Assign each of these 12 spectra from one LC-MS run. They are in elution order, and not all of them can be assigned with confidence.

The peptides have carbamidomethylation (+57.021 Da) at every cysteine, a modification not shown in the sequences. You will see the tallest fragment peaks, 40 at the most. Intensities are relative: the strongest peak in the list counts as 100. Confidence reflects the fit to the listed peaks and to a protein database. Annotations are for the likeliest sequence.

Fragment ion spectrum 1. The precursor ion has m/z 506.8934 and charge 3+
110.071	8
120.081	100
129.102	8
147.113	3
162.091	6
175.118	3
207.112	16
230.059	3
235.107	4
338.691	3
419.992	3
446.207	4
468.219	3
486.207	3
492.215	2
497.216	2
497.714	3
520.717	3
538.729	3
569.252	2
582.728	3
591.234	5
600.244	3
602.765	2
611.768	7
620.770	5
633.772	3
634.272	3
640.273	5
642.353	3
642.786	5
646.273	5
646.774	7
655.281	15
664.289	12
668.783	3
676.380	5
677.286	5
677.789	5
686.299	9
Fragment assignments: 120.081 F immonium | 207.112 a2 | 686.299 y11++ | 110.071 H immonium | 129.102 y1-H2O | 677.789 y11-H2O++ 13C | 642.786 y10++ | 677.286 y11-H2O++ | 235.107 b2 | 468.219 y7++ | 147.113 y1 | 634.272 y10-NH3++ | 633.772 y10-H2O++ | 569.252 y9++
Plausible peptides: {"FSFSDTHNRLEK, carrying a calcium ion in place of two protons (+37.947 Da) at an undetermined site": "40%"}
Measured neutral mass: 1517.658 Da

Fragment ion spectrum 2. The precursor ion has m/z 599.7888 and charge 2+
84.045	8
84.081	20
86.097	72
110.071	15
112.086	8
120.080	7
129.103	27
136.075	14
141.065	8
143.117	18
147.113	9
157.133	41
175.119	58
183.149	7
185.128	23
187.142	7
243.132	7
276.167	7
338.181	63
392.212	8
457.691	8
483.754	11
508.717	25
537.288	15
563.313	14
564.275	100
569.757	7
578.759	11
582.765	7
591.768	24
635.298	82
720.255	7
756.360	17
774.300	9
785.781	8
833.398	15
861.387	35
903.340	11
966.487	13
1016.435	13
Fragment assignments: no ion series assigned
Plausible peptides: unidentified
Measured neutral mass: 1197.563 Da

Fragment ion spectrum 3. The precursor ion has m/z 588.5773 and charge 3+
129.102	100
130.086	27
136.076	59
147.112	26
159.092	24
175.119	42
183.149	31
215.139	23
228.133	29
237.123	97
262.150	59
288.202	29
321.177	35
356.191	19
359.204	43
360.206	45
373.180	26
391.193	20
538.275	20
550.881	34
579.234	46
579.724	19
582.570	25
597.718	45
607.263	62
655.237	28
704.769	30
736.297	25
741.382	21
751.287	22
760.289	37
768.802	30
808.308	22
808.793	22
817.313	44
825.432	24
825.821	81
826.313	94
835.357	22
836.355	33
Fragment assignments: 825.821 y13++ | 607.263 y5 | 136.076 Y immonium | 262.150 y2 | 817.313 y13-NH3++ | 175.119 y1 | 760.289 y12-NH3++ | 550.881 y13+++ | 704.769 y11++ | 768.802 y12++ | 228.133 b2 | 655.237 y10++ | 373.180 y3-H2O | 582.570 precursor-H2O+++ | 736.297 y6 | 159.092 W immonium | 391.193 y3 | 356.191 b3
Plausible peptides: {"INQVDAWYESEESR and a calcium ion in place of two protons (+37.947 Da), position not fixed by the fragments": "90%"}
Measured neutral mass: 1762.710 Da

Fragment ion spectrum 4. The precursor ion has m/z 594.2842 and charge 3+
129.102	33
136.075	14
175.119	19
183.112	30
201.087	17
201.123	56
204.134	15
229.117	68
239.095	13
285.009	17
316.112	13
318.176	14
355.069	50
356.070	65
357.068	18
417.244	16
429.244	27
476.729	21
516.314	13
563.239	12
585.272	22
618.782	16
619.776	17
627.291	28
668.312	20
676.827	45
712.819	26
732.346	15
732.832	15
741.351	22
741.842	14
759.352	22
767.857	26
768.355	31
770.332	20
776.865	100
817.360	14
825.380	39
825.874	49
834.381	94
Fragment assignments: 776.865 y15++ | 834.381 y16++ | 229.117 b2 | 201.123 a2 | 676.827 y13++ | 825.380 y16-H2O++ | 129.102 y1-H2O | 768.355 y15-NH3++ | 627.291 y12++ | 429.244 y8++ | 767.857 y15-H2O++ | 741.351 y14++ | 668.312 y13-NH3++ | 201.087 internal AE | 618.782 y12-NH3++ | 417.244 y4 | 732.346 y14-H2O++ | 732.832 y14-NH3++ | 204.134 y2 | 318.176 y3 | 316.112 internal DAE | 516.314 y5
Plausible peptides: {"LDAEVSVDGNNLVVNGK + a calcium ion in place of two protons (+37.947 Da) (site open)": "90%"}
Measured neutral mass: 1779.831 Da

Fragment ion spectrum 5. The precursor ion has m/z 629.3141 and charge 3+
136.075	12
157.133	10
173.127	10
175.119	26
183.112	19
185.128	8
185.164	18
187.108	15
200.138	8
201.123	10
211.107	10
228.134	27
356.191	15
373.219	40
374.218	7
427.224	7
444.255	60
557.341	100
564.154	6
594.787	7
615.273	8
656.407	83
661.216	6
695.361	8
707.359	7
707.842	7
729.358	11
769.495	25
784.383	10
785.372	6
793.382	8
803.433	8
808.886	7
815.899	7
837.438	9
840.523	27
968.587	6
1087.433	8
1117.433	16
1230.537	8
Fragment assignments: 557.341 y5 | 656.407 y6 | 444.255 y4 | 373.219 y3 | 840.523 y8 | 228.134 b2 | 175.119 y1 | 769.495 y7 | 1117.433 b10 | 356.191 y3-NH3 | 157.133 internal AI-CO | 211.107 b2-NH3 | 1230.537 b11 | 185.128 internal AI | 200.138 a2 | 427.224 y4-NH3 | 968.587 y9
Plausible peptides: {"INPESPNIQAIVIAPTR with an iron(III) ion in place of three protons (+52.911 Da); the site is not settled": "90%"}
Measured neutral mass: 1884.920 Da

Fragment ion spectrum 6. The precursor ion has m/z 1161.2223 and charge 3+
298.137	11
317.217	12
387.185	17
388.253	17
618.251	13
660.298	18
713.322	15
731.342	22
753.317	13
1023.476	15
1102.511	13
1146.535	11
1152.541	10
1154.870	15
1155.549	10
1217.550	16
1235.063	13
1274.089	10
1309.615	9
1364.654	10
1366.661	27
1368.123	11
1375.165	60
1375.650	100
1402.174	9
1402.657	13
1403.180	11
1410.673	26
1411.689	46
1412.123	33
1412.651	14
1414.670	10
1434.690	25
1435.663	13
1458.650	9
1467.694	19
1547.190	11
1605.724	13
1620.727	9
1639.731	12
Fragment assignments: 1411.689 y27++ | 1434.690 y13 | 731.342 b7 | 660.298 b6 | 388.253 y4 | 387.185 b4 | 713.322 b7-H2O | 1605.724 y30++ | 1402.657 y27-H2O++ | 317.217 y3 | 1639.731 b31++ | 1403.180 y27-NH3++ | 1155.549 precursor-NH3+++
Plausible peptides: {"TGIDCLAPALGSVHGPYKGEPNLGFEEMEAIGK with an aluminium ion in place of three protons (+23.958 Da) (unlocalised)": "40%"}
Measured neutral mass: 3480.645 Da

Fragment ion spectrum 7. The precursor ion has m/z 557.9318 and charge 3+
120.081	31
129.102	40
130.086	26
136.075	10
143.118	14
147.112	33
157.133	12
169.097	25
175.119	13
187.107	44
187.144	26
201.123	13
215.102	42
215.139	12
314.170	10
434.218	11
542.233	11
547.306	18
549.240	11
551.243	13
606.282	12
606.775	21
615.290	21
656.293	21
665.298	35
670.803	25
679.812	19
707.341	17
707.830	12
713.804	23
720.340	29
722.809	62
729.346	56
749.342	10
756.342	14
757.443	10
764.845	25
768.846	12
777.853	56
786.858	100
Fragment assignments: 786.858 y14++ | 777.853 y14-H2O++ | 729.346 y13++ | 187.107 a2 | 215.102 b2 | 129.102 y1-H2O | 147.112 y1 | 120.081 F immonium | 720.340 y13-H2O++ | 130.086 y1-NH3 | 670.803 y12-H2O++ | 169.097 internal AP | 606.775 y11-NH3++ | 615.290 y11++ | 679.812 y12++ | 547.306 y5 | 606.282 y11-H2O++ | 434.218 y4 | 757.443 y7 | 314.170 b3
Plausible peptides: {"VDVESEFAPIIGTEK, carrying a calcium ion in place of two protons (+37.947 Da) at an undetermined site": "90%"}
Measured neutral mass: 1670.774 Da

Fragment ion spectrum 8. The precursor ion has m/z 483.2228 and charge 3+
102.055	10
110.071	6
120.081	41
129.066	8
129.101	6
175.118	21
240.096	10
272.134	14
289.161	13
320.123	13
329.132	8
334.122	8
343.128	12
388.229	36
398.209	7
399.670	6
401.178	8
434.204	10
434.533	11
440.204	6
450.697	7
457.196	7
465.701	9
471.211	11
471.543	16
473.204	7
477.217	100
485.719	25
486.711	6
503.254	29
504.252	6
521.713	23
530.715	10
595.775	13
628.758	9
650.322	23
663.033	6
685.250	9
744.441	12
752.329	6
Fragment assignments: 477.217 precursor-H2O+++ | 120.081 F immonium | 388.229 y3 | 503.254 y4 | 650.322 y5 | 175.118 y1 | 272.134 y2-NH3 | 595.775 y9++ | 289.161 y2 | 102.055 a1 | 240.096 b2-H2O | 465.701 y7++ | 685.250 b5 | 440.204 y10+++
Plausible peptides: {"EQFIEIFDVNR and a calcium ion in place of two protons (+37.947 Da), position not fixed by the fragments": "90%"}
Measured neutral mass: 1446.647 Da

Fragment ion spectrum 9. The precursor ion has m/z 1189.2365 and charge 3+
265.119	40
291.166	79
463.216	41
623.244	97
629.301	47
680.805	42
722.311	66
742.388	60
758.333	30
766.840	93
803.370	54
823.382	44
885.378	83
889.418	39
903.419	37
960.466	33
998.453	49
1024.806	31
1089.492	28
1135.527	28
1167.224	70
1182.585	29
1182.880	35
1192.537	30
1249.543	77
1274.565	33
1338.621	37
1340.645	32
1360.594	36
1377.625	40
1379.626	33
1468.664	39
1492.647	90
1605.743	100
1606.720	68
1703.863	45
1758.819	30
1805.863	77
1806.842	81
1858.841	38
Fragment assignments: 1605.743 y15 | 623.244 y6 | 766.840 b13++ | 1492.647 y14 | 885.378 y8 | 291.166 y3 | 1249.543 y12 | 1805.863 y17 | 1167.224 precursor-CH4SO+++ | 722.311 y7 | 742.388 b6 | 803.370 y15++ | 998.453 y9 | 629.301 b5 | 823.382 b14++ | 680.805 y13-NH3++ | 463.216 y5 | 1377.625 y13 | 265.119 b2 | 1468.664 b13-CH4SO | 889.418 b7 | 903.419 y17++ | 1360.594 y13-NH3 | 1182.880 precursor-NH3+++ | 1274.565 b11 | 960.466 b8 | 1758.819 b15 | 1192.537 y11 | 758.333 b13-NH3++ | 1135.527 y10 | 1089.492 b9
Plausible peptides: {"TYVQHLM[Oxidation]AENAEELISILDQGGHLYVCGDGSK selected as M+2": "99%"}
Formula: C153H239N41O53S2 | Calculated monoisotopic mass: 3562.6708 Da | Measured neutral mass: 3564.688 Da (M+2 peak)

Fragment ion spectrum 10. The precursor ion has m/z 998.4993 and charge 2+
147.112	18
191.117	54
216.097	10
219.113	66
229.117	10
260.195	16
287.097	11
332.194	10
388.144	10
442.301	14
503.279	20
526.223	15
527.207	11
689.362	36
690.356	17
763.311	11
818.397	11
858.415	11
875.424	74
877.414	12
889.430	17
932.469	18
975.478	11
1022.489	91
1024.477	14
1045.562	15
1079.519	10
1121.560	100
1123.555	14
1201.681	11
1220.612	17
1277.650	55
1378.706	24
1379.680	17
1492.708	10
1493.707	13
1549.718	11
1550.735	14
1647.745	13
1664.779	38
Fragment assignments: 1121.560 b11 | 1022.489 y8 | 875.424 b9 | 219.113 b2 | 1277.650 y11 | 191.117 a2 | 1664.779 y15 | 689.362 y5 | 1378.706 y12 | 503.279 y4 | 147.112 y1 | 1220.612 y10 | 889.430 y16++ | 260.195 y2 | 1550.735 y14 | 1647.745 y15-NH3 | 1493.707 b14 | 287.097 internal NGN[Deamidated] | 818.397 y6 | 332.194 b3 | 388.144 internal NGN[Deamidated]T
Plausible peptides: {"AFLNGN[Deamidated]TGVVFGEWNEIK": "90%"}
Formula: C92H134N22O28 | Calculated monoisotopic mass: 1994.9738 Da | Measured neutral mass: 1994.984 Da

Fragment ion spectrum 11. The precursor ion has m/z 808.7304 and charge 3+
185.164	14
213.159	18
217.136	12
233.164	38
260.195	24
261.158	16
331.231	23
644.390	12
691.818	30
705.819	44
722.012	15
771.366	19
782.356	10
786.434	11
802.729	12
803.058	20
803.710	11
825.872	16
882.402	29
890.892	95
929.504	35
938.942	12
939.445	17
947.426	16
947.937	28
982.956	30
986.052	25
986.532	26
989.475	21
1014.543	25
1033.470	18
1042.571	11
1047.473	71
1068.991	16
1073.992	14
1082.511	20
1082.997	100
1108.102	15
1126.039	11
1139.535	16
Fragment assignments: 233.164 a2 | 882.402 y18++ | 1014.543 y10 | 260.195 y2 | 331.231 y3 | 989.475 y20++ | 1082.511 y21++ | 803.058 precursor-NH3+++ | 939.445 y19++ 13C | 261.158 b2 | 825.872 y17++ | 722.012 y21+++ | 1073.992 y21-NH3++ | 644.390 y6 | 938.942 y19++ | 802.729 precursor-H2O+++ | 782.356 y16++
Plausible peptides: {"LFWTLLSPNGGGEPTGDLAEAIK + a calcium ion in place of two protons (+37.947 Da) (site open)": "40%"}
Measured neutral mass: 2423.169 Da

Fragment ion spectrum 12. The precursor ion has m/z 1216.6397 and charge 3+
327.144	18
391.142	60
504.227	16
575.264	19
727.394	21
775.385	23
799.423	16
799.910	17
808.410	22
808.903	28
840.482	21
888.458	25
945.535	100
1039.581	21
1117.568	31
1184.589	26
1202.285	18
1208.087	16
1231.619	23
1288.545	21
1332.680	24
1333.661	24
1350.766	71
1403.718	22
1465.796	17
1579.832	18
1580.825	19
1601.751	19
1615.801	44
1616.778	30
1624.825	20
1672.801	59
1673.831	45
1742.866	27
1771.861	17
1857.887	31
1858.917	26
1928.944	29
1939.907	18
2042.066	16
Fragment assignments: 945.535 y8 | 1672.801 y16 | 1615.801 y15 | 1117.568 y10 | 1332.680 y12 | 1231.619 y11 | 1403.718 y13 | 808.410 y15++ | 840.482 b8 | 727.394 b7 | 1771.861 y17 | 799.423 b14-NH3++
Plausible peptides: {"LIEQTAAIKPDWTFLFVGPDATNGDPAFQELLK selected as M+2": "90%"}
Formula: C170H257N39O50 | Calculated monoisotopic mass: 3644.8767 Da | Measured neutral mass: 3646.897 Da (M+2 peak)

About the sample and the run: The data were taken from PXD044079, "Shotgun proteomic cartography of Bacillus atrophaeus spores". organism=Bacillus atrophaeus ATCC 9372. The sample: strain: ATCC 9372; material: spores; extract: SDS-PAGE single band, trypsin digest. Proteins were subjected to digestion with trypsin. These spectra were measured on Q Exactive HF.